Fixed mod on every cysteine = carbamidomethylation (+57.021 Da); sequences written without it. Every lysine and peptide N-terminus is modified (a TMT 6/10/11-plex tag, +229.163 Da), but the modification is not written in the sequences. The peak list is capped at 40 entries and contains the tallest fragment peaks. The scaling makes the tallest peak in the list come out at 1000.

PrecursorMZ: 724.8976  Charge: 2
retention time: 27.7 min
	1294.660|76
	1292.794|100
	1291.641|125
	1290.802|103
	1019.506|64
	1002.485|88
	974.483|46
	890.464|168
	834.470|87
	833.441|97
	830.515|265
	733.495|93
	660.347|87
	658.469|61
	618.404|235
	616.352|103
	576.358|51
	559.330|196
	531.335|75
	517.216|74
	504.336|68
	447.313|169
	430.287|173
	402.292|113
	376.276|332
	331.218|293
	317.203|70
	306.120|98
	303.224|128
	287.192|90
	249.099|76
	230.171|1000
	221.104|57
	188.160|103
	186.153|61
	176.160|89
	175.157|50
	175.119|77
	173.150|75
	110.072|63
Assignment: TVEGPCEAK [secure, 99%]
Matched intensity: 58% | Backbone bonds with an ion: 7 of 8 | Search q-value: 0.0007 | Observed mass: 1447.781 Da | Cleavage: one end was not made by the enzyme
Fragment annotation:
ion	m/z
whole tag	230.171
y1	376.276
b1	331.218
b3	559.330
b2	430.287
y2	447.313
y6	890.464
a1	303.224
a2	402.292
b4	616.352
y5	833.441
b7	1002.485
a3	531.335
y7	1019.506
y3	576.358
a7	974.483

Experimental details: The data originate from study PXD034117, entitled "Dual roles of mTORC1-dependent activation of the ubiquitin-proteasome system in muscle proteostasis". Species: Mus musculus. Protease for the digest: trypsin. Analysis was carried out on Q Exactive HF.